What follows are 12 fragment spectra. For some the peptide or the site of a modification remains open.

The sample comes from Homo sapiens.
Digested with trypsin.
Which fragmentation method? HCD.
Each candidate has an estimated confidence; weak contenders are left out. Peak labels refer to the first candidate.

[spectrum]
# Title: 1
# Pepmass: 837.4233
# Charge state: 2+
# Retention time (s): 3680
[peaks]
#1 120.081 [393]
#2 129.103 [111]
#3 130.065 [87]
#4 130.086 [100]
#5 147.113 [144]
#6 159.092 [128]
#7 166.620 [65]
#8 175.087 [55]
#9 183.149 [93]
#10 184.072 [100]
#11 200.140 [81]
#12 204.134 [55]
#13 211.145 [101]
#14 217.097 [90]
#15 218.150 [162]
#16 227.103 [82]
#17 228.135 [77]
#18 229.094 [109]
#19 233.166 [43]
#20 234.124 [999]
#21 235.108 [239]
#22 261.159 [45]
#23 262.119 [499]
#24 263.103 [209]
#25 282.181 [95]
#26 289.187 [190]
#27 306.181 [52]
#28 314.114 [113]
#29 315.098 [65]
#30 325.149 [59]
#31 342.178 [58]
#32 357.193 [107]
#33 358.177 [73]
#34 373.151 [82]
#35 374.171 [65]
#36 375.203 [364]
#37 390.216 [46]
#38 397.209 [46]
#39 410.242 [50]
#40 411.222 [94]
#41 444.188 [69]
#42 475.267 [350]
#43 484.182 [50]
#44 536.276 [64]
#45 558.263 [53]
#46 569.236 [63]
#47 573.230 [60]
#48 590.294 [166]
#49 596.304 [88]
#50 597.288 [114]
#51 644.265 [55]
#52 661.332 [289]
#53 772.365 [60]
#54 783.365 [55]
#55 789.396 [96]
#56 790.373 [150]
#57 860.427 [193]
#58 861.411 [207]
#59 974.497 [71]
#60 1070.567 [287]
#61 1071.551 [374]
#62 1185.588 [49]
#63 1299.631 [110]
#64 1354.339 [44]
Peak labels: 147.113 y1; 218.150 y2; 289.187 y3; 475.267 y4; 590.294 y5; 661.332 y6; 790.373 y7; 861.411 y8; 974.497 y9; 1071.551 y10; 536.276 y10++; 1185.588 y11; 1299.631 y12; 262.119 b2; 375.203 b3; 129.103 y1-H2O; 130.086 y1-NH3; 200.140 y2-H2O; 772.365 y7-H2O; 357.193 b3-H2O; 358.177 b3-NH3; 234.124 a2; 183.149 int PL-CO; 211.145 int PL; 228.135 int IN; 229.094 int NN; 233.166 int FI-CO; 261.159 int FI; 282.181 int PLA; 342.178 int INN; 373.151 int ADW; 411.222 int PLAQ[Deamidated]; 444.188 int ADWA; 597.288 int PLAQ[Deamidated]AD; 120.081 imm F; 159.092 imm W
Match: NFINNPLAQ[Deamidated]ADWAAK
Conf.: near certain, 99%
Elemental formula: C76H112N20O23
Cleavages seen: 13 of 14
Organism: Homo sapiens
Order not fixed by the main ion series: N1-F2

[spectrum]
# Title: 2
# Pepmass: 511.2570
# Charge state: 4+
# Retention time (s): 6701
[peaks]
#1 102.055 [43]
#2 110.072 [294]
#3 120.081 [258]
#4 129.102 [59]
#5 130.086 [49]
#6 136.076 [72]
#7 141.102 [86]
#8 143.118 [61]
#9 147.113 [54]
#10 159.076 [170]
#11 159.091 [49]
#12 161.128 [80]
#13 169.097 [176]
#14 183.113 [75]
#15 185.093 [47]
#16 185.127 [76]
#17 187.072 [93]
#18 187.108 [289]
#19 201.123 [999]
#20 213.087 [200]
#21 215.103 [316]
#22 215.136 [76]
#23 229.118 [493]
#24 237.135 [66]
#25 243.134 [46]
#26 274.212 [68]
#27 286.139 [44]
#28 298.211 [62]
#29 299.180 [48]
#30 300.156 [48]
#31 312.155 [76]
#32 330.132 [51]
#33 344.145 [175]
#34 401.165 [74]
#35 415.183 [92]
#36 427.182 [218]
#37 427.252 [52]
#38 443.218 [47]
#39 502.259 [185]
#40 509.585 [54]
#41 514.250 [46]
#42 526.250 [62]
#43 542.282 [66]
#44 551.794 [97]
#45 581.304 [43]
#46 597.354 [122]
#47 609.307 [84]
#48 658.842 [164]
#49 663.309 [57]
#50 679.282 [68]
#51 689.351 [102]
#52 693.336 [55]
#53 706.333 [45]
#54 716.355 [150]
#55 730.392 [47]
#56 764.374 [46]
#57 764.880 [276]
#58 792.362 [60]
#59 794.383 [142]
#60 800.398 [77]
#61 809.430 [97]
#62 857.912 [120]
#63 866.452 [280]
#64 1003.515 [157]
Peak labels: 147.113 y1; 609.307 y10++; 658.842 y11++; 716.355 y12++; 764.880 y13++; 800.398 y14++; 857.912 y15++; 215.103 b2; 443.218 b4; 514.250 b5; 129.102 y1-H2O; 130.086 y1-NH3; 187.108 a2; 300.156 int IN[Deamidated]A; 312.155 int PDV; 344.145 int DIN[Deamidated]; 415.183 int DIN[Deamidated]A; 102.055 imm E; 110.072 imm H; 159.091 imm W
Match: VDIN[Deamidated]APDVEVHGPDWHLK
Conf.: very likely, 90%
Elemental formula: C92H136N24O29
Cleavages seen: 8 of 17
Organism: Homo sapiens
Order not fixed by the main ion series: V1-D2, E9-L17

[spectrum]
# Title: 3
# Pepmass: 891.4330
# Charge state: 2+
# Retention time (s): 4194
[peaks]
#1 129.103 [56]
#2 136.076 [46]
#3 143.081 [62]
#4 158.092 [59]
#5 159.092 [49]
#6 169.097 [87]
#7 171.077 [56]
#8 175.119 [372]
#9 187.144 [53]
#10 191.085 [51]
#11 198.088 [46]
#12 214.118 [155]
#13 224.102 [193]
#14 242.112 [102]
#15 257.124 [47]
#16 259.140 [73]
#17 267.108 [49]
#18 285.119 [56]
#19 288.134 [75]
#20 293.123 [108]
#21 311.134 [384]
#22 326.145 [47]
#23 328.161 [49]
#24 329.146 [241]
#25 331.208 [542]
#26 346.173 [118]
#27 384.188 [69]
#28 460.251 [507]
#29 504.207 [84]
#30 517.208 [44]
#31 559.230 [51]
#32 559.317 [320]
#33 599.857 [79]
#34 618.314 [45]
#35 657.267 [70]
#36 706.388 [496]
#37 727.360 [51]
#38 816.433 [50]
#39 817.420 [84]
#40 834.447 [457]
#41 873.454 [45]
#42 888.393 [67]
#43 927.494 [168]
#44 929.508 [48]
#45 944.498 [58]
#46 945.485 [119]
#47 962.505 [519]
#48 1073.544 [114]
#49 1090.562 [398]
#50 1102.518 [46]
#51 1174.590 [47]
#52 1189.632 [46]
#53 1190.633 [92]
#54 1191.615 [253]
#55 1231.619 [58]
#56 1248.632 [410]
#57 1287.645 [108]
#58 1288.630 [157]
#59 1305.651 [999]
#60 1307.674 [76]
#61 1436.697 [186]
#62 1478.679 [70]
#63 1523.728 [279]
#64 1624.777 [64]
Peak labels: 175.119 y1; 331.208 y3; 460.251 y4; 559.317 y5; 706.388 y6; 834.447 y7; 962.505 y8; 1090.562 y9; 1191.615 y10; 1248.632 y11; 1305.651 y12; 1436.697 y13; 1523.728 y14; 1624.777 y15; 259.140 b2; 346.173 b3; 158.092 y1-NH3; 816.433 y7-H2O; 817.420 y7-NH3; 944.498 y8-H2O; 945.485 y8-NH3; 1073.544 y9-NH3; 1174.590 y10-NH3; 1287.645 y12-H2O; 1288.630 y12-NH3; 242.112 b2-NH3; 328.161 b3-H2O; 329.146 b3-NH3; 517.208 b5-NH3; 257.124 int QQ
Match: R[Deamidated]TSMGGTQQQFVEGVR
Conf.: near certain, 99%
Elemental formula: C73H120N24O26S
Cleavages seen: 14 of 15
Organism: Homo sapiens
Order not fixed by the main ion series: G14-V15

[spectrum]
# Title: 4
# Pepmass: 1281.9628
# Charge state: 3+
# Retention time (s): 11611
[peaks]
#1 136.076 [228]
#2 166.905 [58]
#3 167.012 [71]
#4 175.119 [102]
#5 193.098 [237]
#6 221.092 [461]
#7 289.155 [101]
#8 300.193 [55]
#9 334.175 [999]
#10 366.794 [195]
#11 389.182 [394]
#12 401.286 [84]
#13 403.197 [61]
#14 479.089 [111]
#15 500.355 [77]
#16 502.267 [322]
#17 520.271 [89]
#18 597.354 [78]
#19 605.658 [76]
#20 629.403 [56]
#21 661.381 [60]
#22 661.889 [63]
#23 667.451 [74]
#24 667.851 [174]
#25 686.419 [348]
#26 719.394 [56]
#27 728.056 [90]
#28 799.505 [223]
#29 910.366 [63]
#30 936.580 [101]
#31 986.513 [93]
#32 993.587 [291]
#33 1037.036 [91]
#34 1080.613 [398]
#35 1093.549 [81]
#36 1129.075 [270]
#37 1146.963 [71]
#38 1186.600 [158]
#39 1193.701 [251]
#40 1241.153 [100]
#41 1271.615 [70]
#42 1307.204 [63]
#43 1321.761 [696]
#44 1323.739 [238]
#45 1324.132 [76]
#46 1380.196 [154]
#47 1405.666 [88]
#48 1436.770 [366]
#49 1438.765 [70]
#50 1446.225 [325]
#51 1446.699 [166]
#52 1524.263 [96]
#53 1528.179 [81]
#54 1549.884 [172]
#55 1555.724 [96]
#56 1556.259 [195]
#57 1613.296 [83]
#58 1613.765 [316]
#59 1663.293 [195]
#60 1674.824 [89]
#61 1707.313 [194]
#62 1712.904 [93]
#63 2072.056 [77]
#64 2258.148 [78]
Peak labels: 175.119 y1; 401.286 y3; 500.355 y4; 629.403 y5; 686.419 y6; 799.505 y7; 936.580 y8; 993.587 y9; 1080.613 y10; 1193.701 y11; 597.354 y11++; 1321.761 y13; 661.381 y13++; 1436.770 y14; 1549.884 y15; 1712.904 y16; 2072.056 y19; 1093.549 y20++; 1129.075 y21++; 1380.196 y25++; 1555.724 y28++; 221.092 b2; 334.175 b3; 520.271 b5; 1241.153 y23-NH3++; 502.267 b5-H2O; 193.098 a2; 300.193 int LVS; 389.182 int M[Oxidation]QL; 136.076 imm Y; 661.889 y13++ isotope
Match: GYLVSVDGYMNM[Oxidation]QLANTEEYIDGALSGHLGEVLIR
Conf.: very likely, 85%
Next best: GYLVSVDGYM[Oxidation]NMQLANTEEYIDGALSGHLGEVLIR (long shot, 15%)
Elemental formula: C168H263N43O56S2
Cleavages seen: 22 of 34
Organism: Homo sapiens
Order not fixed by the main ion series: G1-Y2, V4-S5, V6-D7, G8-M10, N11-L14, T17-E19, G23-A24

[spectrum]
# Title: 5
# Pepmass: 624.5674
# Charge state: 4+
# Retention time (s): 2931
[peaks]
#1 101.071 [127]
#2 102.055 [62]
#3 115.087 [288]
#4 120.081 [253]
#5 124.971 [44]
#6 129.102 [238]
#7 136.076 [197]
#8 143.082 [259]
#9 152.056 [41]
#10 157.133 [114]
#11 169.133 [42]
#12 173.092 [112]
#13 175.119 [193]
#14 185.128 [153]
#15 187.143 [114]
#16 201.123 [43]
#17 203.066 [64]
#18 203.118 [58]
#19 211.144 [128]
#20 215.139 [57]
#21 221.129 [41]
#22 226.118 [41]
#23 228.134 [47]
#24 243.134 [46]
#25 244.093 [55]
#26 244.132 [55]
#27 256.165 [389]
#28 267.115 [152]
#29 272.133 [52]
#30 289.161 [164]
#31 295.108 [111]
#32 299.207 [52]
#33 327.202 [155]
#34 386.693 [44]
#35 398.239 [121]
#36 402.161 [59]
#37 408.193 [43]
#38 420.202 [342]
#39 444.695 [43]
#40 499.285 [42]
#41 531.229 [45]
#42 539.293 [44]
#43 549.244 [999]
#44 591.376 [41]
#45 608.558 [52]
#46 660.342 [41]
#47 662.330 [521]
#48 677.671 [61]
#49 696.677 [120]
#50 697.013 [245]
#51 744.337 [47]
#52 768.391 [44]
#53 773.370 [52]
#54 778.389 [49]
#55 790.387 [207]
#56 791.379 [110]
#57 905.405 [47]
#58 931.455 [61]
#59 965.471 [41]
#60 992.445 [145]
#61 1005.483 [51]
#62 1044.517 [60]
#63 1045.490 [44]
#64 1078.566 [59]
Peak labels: 175.119 y1; 289.161 y2; 420.202 y3; 549.244 y4; 662.330 y5; 790.387 y6; 905.405 y7; 992.445 y8; 143.082 b2; 256.165 b3; 327.202 b4; 398.239 b5; 499.285 b6; 272.133 y2-NH3; 531.229 y4-H2O; 386.693 y6-H2O++; 444.695 y7-NH3++; 115.087 a2; 299.207 a4; 157.133 int AL-CO; 173.092 int AT; 185.128 int AL; 187.143 int TL-CO; 201.123 int TV; 203.066 int SD; 215.139 int TL; 243.134 int LE; 244.093 int DQ; 402.161 int ASDQ; 101.071 imm Q; 102.055 imm E; 136.076 imm Y
Match: AALAATLEEYKATVASDQIEMNR
Conf.: near certain, 99%
Elemental formula: C106H175N29O38S
Cleavages seen: 13 of 22
Organism: Homo sapiens
Order not fixed by the main ion series: L7-A15

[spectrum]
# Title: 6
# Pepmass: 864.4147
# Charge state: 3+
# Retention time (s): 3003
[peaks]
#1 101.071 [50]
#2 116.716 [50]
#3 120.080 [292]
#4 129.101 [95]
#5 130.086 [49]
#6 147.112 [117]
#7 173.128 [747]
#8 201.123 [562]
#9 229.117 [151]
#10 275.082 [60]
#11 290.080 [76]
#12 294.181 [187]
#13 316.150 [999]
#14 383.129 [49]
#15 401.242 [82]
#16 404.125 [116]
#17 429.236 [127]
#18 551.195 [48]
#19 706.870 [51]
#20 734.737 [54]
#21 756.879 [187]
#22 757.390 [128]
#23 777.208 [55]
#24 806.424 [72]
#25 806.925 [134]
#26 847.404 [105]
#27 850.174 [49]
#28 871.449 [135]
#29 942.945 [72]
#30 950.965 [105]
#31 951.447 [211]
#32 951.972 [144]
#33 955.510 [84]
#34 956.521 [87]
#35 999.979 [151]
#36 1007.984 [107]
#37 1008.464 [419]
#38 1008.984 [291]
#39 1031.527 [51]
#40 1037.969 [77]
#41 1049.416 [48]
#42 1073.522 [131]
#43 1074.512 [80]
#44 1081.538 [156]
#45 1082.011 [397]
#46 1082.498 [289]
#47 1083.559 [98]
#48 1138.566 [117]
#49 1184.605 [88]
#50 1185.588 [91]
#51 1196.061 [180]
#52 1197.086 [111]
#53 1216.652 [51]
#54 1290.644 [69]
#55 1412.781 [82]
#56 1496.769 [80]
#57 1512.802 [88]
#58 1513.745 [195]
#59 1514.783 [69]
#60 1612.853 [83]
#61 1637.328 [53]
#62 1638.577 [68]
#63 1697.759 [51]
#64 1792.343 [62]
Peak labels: 147.112 y1; 294.181 y2; 955.510 y7; 756.879 y12++; 806.424 y13++; 950.965 y15++; 1008.464 y16++; 1082.011 y17++; 1196.061 y19++; 201.123 b2; 316.150 b3; 429.236 b4; 129.101 y1-H2O; 130.086 y1-NH3; 173.128 a2; 401.242 a4; 229.117 int LD; 290.080 int C[Carbamidomethyl]E; 120.080 imm F; 806.925 y13++ isotope; 956.521 y7 isotope
Match: SLDLFN[Deamidated]C[Carbamidomethyl]EVTNLNDYRENVFK
Conf.: toss-up, 45%
Next best: SLDLFNC[Carbamidomethyl]EVTN[Deamidated]LNDYRENVFK (long shot, 25%); SLDLFNC[Carbamidomethyl]EVTNLN[Deamidated]DYRENVFK (long shot, 15%)
Organism: Homo sapiens

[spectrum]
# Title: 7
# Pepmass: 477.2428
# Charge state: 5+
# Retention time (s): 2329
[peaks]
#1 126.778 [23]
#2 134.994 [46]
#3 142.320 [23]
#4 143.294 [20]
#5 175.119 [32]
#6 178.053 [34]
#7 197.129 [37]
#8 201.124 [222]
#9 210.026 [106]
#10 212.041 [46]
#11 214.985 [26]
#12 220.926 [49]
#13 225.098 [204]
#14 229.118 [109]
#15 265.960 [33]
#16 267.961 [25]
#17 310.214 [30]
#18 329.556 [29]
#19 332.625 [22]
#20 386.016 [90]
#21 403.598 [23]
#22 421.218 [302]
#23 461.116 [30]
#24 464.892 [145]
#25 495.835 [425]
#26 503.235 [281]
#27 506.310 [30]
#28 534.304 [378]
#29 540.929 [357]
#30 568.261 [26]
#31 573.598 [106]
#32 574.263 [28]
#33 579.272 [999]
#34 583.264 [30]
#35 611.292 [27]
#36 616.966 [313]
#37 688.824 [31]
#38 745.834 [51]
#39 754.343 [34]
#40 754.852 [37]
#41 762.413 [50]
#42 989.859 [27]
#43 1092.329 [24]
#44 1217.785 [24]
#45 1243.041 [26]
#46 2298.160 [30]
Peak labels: 175.119 y1; 464.892 y10+++; 754.343 y11++; 503.235 y11+++; 540.929 y12+++; 579.272 y13+++; 616.966 y14+++; 225.098 b2; 421.218 b4; 534.304 b5; 762.413 b7; 745.834 y11-NH3++; 506.310 a5; 197.129 int PV; 201.124 int ID-CO; 229.118 int ID; 310.214 int PVI
Match: SHPVIIDLDEEDRQQEFRR
Conf.: very likely, 90%
Elemental formula: C101H160N32O35
Cleavages seen: 8 of 18
Organism: Homo sapiens
Order not fixed by the main ion series: S1-H2, P3-V4, E10-R18

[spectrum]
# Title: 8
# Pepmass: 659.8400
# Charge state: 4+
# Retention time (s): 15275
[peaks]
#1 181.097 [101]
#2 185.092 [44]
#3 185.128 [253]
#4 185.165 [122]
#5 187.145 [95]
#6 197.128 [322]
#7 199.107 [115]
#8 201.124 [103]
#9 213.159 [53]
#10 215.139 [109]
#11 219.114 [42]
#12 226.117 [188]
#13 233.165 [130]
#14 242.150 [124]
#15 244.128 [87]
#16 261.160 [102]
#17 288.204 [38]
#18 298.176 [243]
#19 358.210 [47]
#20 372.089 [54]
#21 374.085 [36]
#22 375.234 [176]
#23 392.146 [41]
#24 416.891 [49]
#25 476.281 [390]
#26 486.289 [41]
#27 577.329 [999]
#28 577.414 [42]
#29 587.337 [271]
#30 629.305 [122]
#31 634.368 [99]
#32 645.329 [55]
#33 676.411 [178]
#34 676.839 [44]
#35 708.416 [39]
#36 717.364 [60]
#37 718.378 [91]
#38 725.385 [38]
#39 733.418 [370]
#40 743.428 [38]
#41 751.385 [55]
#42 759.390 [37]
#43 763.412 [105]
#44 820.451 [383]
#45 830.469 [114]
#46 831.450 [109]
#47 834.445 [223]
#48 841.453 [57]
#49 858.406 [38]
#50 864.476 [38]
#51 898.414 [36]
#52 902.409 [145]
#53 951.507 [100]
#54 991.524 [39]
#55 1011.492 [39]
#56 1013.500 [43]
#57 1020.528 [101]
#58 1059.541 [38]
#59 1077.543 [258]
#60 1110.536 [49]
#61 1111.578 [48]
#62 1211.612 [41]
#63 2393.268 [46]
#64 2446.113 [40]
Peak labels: 288.204 y2; 375.234 y3; 476.281 y4; 577.329 y5; 733.418 y7; 820.451 y8; 215.139 b2; 358.210 y3-NH3; 197.128 b2-H2O; 298.176 b3-H2O; 187.145 a2; 181.097 int TP-H2O; 185.165 int LV-CO; 199.107 int TP; 201.124 int VT; 213.159 int LV; 226.117 int SGV-H2O; 244.128 int SGV
Match: LTTPTYGDLNHLVSATMSGVTTSLR via the M+1 peak
Conf.: very likely, 85%
Next best: LTTPTYGDLN[Deamidated]HLVSATMSGVTTSLR (long shot, 5%)
Elemental formula: C113H187N31O39S
Cleavages seen: 7 of 24
Organism: Homo sapiens
Order not fixed by the main ion series: L1-T2, T3-M17, G19-V20, L24-R25

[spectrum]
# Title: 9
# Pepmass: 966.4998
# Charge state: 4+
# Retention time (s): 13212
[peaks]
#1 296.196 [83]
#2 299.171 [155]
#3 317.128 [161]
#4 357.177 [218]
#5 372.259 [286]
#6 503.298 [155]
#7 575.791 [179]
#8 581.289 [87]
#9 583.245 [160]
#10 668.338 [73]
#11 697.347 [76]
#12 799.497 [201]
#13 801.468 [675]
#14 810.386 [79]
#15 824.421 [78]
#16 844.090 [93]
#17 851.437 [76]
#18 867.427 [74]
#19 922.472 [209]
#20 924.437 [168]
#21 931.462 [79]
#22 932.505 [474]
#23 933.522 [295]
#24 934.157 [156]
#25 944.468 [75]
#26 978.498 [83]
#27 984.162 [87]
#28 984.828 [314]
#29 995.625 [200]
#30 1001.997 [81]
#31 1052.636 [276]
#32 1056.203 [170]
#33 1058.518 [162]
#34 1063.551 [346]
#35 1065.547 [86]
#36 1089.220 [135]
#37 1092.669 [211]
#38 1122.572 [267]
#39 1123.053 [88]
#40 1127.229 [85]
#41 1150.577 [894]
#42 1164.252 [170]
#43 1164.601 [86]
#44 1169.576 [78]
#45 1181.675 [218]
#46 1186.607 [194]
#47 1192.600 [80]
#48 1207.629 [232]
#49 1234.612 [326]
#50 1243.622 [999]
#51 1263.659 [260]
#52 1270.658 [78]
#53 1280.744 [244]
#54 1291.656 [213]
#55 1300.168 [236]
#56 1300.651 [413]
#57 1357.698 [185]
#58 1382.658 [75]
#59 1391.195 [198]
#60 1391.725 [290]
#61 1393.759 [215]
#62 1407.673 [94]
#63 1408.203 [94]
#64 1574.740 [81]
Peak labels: 372.259 y3; 503.298 y4; 801.468 y7; 932.505 y8; 1063.551 y9; 1150.577 y10; 575.791 y10++; 1263.659 y11; 867.427 y16++; 931.462 y17++; 984.162 y27+++; 1169.576 y32+++; 1164.601 b10; 1243.622 b23++; 1300.168 b24++; 1164.252 b32+++; 922.472 y17-H2O++; 581.289 b5-H2O; 1234.612 b23-H2O++; 1291.656 b24-NH3++; 1391.195 b26-H2O++; 1391.725 b26-NH3++; 299.171 int GQL; 317.128 int MGQ; 357.177 int IQD; 583.245 int PQGGQD
Match: EIIQDVTLHDLDVANARPQGGQDILSMMGQLMKPK via the M+1 peak
Conf.: likely, 75%
Next best: EIIQDVTLHDLDVAN[Deamidated]ARPQGGQDILSMMGQLMKPK (long shot, 10%); EIIQDVTLHDLDVANARPQ[Deamidated]GGQDILSMMGQLMKPK (long shot, 5%)
Organism: Homo sapiens

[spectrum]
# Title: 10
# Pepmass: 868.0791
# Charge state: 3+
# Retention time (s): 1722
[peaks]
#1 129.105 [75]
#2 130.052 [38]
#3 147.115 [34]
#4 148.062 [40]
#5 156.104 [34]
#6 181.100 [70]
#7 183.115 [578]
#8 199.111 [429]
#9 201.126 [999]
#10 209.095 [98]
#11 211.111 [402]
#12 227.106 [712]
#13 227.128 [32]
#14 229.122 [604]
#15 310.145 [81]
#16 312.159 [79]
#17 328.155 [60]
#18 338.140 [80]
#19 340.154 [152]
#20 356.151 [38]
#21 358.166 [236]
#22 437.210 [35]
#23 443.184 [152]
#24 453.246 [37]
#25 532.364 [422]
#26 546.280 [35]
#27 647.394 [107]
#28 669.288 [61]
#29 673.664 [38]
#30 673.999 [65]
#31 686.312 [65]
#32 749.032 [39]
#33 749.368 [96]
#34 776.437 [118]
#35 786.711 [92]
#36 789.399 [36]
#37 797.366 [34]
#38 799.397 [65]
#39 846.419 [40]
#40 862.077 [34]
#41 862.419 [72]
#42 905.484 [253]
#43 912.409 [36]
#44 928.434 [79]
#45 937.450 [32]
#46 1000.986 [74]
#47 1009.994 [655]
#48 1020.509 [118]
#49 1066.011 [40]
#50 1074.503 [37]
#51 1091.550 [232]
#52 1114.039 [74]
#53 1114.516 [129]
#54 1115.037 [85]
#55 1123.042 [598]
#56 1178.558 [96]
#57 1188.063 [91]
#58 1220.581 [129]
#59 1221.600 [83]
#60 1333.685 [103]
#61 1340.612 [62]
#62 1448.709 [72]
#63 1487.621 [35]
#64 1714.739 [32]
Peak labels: 147.115 y1; 532.364 y4; 647.394 y5; 776.437 y6; 905.484 y7; 453.246 y7++; 1020.509 y8; 1091.550 y9; 546.280 y9++; 1333.685 y11; 1448.709 y12; 846.419 y14++; 1009.994 y17++; 1123.042 y19++; 749.032 y19+++; 229.122 b2; 358.166 b3; 129.105 y1-H2O; 1000.986 y17-H2O++; 1066.011 y18-NH3++; 1114.039 y19-H2O++; 1178.558 y20-H2O++; 211.111 b2-H2O; 340.154 b3-H2O; 437.210 b4-H2O; 201.126 a2; 862.077 precursor-H2O+++; 181.100 int PT-H2O; 199.111 int PT; 209.095 int EP-H2O; 227.106 int EP; 310.145 int EPT-H2O; 328.155 int EPT; 338.140 int EPE-H2O; 356.151 int EPE; 443.184 int PTED; 686.312 int PTEDKD; 749.368 y19+++ isotope; 862.419 precursor-H2O+++ isotope
Match: EVEPEPTEDKDLEADEEDTRKK
Conf.: near certain, 99%
Elemental formula: C107H172N28O47
Cleavages seen: 13 of 21
Organism: Homo sapiens
Order not fixed by the main ion series: E1-V2, P4-E5, P6-E8, D9-K10, L12-E13, T19-K21

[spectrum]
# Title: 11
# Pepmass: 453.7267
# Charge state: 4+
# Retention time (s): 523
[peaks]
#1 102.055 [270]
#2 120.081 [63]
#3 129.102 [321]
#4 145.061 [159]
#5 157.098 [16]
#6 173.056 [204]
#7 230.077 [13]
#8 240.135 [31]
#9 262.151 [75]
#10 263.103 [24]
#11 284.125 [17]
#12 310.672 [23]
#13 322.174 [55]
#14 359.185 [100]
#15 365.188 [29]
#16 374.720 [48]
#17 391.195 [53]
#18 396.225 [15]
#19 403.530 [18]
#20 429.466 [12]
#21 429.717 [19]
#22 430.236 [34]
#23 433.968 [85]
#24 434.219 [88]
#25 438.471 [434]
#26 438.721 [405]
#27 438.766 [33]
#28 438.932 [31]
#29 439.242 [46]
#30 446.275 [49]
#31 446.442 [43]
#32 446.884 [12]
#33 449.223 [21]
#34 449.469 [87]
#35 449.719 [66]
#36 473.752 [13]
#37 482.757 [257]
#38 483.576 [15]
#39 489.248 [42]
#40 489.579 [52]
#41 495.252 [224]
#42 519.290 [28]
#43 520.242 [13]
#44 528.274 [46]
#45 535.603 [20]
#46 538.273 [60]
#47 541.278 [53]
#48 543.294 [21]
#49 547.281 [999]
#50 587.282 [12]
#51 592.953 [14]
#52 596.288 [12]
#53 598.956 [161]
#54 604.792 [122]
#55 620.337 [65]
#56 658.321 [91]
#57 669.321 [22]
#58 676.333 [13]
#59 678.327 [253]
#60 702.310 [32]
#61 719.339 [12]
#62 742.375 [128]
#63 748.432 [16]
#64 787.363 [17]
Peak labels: 262.151 y2; 391.195 y3; 519.290 y4; 620.337 y5; 310.672 y5++; 748.432 y6; 374.720 y6++; 439.242 y7++; 482.757 y8++; 322.174 y8+++; 547.281 y9++; 365.188 y9+++; 604.792 y10++; 403.530 y10+++; 678.327 y11++; 742.375 y12++; 495.252 y12+++; 528.274 y13+++; 173.056 b1; 230.077 b2; 719.339 b6; 430.236 y7-H2O++; 473.752 y8-H2O++; 538.273 y9-H2O++; 669.321 y11-H2O++; 587.282 b5-NH3; 702.310 b6-NH3; 145.061 a1; 449.223 precursor-H2O++++; 449.469 precursor-NH3++++; 129.102 int GV-CO; 157.098 int GV; 263.103 int FD; 520.242 int KFDE; 102.055 imm E; 120.081 imm F; 449.719 precursor-NH3++++ isotope
Match: [Carbamyl]-EGVKFDESEKTKESR
Conf.: near certain, 99%
Elemental formula: C75H122N22O30
Cleavages seen: 13 of 14
Organism: Homo sapiens
Order not fixed by the main ion series: S14-R15

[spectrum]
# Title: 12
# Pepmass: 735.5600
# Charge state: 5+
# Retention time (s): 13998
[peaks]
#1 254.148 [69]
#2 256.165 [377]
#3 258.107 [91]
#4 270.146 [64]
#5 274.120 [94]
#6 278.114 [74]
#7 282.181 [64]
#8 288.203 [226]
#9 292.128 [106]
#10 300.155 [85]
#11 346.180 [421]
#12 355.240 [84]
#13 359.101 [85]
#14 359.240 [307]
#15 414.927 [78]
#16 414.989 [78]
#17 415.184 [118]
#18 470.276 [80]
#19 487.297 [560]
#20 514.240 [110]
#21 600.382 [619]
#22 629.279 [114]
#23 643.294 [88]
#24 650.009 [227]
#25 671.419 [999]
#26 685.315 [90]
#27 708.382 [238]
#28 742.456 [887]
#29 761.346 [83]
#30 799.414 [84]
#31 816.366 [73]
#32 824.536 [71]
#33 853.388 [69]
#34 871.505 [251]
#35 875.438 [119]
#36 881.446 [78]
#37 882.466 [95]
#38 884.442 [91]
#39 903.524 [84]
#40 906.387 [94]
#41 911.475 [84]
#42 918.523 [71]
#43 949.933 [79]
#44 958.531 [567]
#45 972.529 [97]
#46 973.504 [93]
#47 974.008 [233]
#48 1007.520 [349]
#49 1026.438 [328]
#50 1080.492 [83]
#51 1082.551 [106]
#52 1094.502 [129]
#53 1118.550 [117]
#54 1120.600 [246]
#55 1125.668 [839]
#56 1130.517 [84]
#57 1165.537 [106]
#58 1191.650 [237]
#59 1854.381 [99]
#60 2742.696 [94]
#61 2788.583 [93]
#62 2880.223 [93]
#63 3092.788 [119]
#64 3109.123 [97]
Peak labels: 288.203 y2; 359.240 y3; 487.297 y4; 600.382 y5; 671.419 y6; 742.456 y7; 871.505 y8; 958.531 y9; 1118.550 y10; 300.155 b3; 415.184 b4; 629.279 b6; 1094.502 b21++; 470.276 y4-NH3; 853.388 b8-H2O; 256.165 int LAA; 258.107 int EQ; 274.120 int LC[Carbamidomethyl]
Match: LADDVDLEQVAN[Deamidated]ETHGHVGADLAALC[Carbamidomethyl]SEAALQAIR
Conf.: toss-up, 50%
Next best: LADDVDLEQ[Deamidated]VANETHGHVGADLAALC[Carbamidomethyl]SEAALQAIR (long shot, 35%)
Organism: Homo sapiens